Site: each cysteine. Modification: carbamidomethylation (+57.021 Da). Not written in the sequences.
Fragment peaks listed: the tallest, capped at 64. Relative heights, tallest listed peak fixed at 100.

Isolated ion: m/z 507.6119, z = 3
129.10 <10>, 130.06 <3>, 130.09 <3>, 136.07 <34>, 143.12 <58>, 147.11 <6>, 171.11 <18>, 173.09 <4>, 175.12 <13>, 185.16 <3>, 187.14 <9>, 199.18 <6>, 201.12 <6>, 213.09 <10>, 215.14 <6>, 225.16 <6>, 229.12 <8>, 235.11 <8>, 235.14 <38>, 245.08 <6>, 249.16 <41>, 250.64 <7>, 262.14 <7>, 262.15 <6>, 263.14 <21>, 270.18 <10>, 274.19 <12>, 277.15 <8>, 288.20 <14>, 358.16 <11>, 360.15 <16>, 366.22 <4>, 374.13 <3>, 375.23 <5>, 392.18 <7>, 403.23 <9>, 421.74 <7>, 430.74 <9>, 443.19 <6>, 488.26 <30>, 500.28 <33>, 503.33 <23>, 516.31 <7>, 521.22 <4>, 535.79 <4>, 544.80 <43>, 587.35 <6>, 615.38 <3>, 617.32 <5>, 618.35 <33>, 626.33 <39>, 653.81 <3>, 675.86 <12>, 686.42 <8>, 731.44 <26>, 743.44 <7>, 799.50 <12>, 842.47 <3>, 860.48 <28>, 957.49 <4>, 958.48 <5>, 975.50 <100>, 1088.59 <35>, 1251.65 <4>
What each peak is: 175.12 y1 +R | 262.15 y2 +S | 375.23 y3 +I | 503.33 y4 +K | 618.35 y5 +D | 731.44 y6 +I | 366.22 y6++ | 860.48 y7 +E | 430.74 y7++ | 975.50 y8 +D | 488.26 y8++ | 1088.59 y9 +I | 544.80 y9++ | 1251.65 y10 +Y | 626.33 y10++ | 675.86 y11++ +V | 171.11 b2 +GI | 270.18 b3 +V | 842.47 y7-H2O | 421.74 y7-H2O++ | 957.49 y8-H2O | 958.48 y8-NH3 | 535.79 y9-H2O++ | 617.32 y10-H2O++ | 143.12 a2 | 201.12 IS internal | 229.12 ID internal | 235.14 VY-CO internal | 245.08 DE internal | 249.16 YI-CO internal | 263.14 VY internal | 277.15 YI internal | 358.16 IDE internal | 392.18 YID internal | 521.22 YIDE internal | 136.07 Imm-Y
Likeliest peptide: GIVYIDEIDKISR (prob. 99%)
Elemental formula: C68H113N17O22
Monoisotopic mass: 1519.8246 Da
Matched intensity: 75%
Bond coverage: 11 of 12
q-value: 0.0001
Observed mass: 1519.814 Da

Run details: Digestion of the proteins employed trypsin. The fragmentation method was HCD, and the measurements were made on Orbitrap Fusion Lumos.